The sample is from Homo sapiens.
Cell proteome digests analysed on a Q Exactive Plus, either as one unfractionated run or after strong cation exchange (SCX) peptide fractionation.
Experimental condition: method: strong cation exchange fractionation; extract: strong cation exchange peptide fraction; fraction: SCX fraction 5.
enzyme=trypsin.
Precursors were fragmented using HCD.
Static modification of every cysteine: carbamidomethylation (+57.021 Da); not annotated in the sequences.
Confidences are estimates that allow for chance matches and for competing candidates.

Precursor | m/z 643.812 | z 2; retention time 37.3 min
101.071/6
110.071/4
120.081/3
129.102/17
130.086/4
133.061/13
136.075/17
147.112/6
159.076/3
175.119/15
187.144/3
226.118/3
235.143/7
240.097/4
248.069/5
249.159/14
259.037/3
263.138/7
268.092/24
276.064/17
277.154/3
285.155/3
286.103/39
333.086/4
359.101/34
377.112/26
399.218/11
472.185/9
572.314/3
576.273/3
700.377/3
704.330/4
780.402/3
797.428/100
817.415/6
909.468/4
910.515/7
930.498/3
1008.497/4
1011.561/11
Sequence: DCTIPAYYKR - 99%
Modified residues: only the fixed ones | Formula: C57H87N15O17S | Intensity explained: 57% | Protein's organism: Homo sapiens
Peaks accounted for: 175.12: y1 | 700.38: y5 | 797.43: y6 | 399.22: y6++ | 910.52: y7 | 1011.56: y8 | 276.06: b2 | 377.11: b3 | 780.40: y6-NH3 | 359.10: b3-H2O | 472.19: b4-H2O | 248.07: a2 | 136.08: Y immonium